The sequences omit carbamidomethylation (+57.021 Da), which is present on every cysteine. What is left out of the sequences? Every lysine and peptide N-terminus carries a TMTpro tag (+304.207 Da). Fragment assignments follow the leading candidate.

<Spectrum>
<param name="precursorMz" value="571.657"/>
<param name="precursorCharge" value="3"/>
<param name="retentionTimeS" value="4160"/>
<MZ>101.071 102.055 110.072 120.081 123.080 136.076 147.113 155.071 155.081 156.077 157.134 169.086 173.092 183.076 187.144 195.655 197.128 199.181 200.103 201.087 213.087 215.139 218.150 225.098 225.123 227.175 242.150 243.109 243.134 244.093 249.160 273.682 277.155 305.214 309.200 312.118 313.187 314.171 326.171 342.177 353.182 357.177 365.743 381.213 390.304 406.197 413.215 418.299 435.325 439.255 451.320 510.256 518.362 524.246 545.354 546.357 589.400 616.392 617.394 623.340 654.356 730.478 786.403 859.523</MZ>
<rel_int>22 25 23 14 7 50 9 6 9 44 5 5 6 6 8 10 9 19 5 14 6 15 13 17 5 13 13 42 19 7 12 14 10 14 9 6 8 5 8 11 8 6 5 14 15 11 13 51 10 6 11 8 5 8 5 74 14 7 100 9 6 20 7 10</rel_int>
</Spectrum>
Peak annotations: 156.077 y1 +H, 243.109 y2 +S, 342.177 y3 +V, 413.215 y4 +A, 654.356 y6 +LQ, 418.299 b1 +I, 546.357 b2 +Q, 617.394 b3 +A, 730.478 b4 +L, 859.523 b5 +E, 225.098 y2-H2O, 524.246 y5-NH3, 390.304 a1, 518.362 a2, 589.400 a3, 173.092 internal EA-CO, 183.076 internal EA-H2O, 200.103 internal QA, 201.087 internal EA, 215.139 internal LE-CO, 225.123 internal LE-H2O, 242.150 internal LQ, 243.134 internal LE, 313.187 internal QAL, 314.171 internal ALE, 101.071 immonium Q, 102.055 immonium E, 110.072 immonium H, 305.214 cleaved tag
Possible identities:
1) IQALEAELQAVSH (0.99)
Backbone bonds with an ion: 10 of 12
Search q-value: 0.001
Protein: Golgin subfamily A member 3 (GOLGA3, Q08378)
Position in protein: 1044-1056
Organism: Homo sapiens
Peptide ends: one end was not made by the enzyme

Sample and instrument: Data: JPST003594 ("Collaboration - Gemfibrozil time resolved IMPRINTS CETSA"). The origin of the sample is Homo sapiens. Digestion: trypsin. Instrument: Q Exactive; fragmentation: HCD.